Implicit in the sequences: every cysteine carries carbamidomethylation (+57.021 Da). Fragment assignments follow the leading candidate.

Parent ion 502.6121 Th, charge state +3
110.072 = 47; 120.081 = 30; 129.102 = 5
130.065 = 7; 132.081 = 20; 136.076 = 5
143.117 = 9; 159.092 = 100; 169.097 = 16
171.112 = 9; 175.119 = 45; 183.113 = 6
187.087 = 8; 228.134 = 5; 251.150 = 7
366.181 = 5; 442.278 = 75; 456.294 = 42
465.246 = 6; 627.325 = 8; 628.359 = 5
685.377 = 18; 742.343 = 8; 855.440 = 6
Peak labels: 175.119 (y1), 442.278 (y4), 628.359 (y5), 685.377 (y6), 251.150 (b2), 366.181 (b3), 465.246 (b4), 143.117 (int. AV-CO), 169.097 (int. PA), 171.112 (int. AV), 110.072 (immonium H), 159.092 (immonium W)
Peptide candidates:
  LHDVLTAAGWPAVR | near certain
Molecular formula: C69H108N20O18; Monoisotopic mass: 1504.8150 Da; Error: -0.4 ppm

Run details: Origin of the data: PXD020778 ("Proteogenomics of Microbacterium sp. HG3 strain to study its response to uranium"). Organism of origin: Microbacterium sp. Recorded for this sample: strain: HG3. Protease: trypsin. Instrument of acquisition: Q Exactive HF.